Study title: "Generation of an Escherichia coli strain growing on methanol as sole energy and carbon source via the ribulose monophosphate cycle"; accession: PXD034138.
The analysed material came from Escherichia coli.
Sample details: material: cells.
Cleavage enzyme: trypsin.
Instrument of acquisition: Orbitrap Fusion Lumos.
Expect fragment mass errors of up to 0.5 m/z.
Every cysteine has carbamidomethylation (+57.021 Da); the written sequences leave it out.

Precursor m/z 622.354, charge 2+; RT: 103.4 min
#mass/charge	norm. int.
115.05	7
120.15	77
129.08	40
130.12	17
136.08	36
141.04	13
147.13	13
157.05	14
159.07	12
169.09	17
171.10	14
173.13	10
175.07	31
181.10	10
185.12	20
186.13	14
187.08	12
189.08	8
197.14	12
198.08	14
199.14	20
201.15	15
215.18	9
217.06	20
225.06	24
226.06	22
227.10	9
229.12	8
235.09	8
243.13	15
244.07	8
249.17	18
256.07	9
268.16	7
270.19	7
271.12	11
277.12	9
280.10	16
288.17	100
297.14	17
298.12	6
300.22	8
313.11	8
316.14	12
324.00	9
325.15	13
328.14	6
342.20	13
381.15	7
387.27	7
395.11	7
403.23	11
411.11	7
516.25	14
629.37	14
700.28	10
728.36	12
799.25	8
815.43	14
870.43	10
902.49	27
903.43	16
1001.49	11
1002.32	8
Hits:
* QNVSSVIIDLR: confident
Mods: none
Formula: C53H94N16O18
Monoisotopic mass: 1242.6932 Da
Explained intensity: 36%
Bond coverage: 7 of 10
Neutral mass: 1242.693 Da
Ion assignments: 157.05 is y1-H2O; 175.07 is y1; 225.06 is b2-H2O; 243.13 is b2; 270.19 is y2-H2O; 271.12 is y2-NH3; 288.17 is y2; 325.15 is b3-NH3; 342.20 is b3; 403.23 is y3; 411.11 is b4-H2O; 516.25 is y4 or b5; 629.37 is y5; 728.36 is b7 or y6; 815.43 is y7; 902.49 is y8; 903.43 is y8 isotope; 1001.49 is y9; 1002.32 is y9 isotope